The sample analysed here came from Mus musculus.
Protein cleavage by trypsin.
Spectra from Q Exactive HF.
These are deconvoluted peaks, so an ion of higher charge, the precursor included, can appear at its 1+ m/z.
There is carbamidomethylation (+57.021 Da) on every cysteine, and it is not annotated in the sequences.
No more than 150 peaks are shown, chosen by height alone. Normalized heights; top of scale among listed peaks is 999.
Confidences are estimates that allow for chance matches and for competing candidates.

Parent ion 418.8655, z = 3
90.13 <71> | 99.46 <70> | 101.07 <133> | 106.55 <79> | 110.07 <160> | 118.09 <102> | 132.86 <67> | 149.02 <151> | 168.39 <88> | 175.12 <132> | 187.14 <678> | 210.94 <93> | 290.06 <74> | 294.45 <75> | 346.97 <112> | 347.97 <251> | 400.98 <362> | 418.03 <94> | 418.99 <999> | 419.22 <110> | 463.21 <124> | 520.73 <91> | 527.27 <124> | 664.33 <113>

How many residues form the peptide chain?
11 residues long.

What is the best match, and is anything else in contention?
TIDSSSHSQHR
Est. probability: 99%
Could also be: nothing close

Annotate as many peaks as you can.
187.14 (a2), 110.07 (Imm-H), 101.07 (Imm-Q), 175.12 (y1), 463.21 (y8++), 527.27 (y4), 664.33 (y5), 520.73 (y9++)

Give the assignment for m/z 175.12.
m/z 175.12: y1, the last residue (R), charge 1+.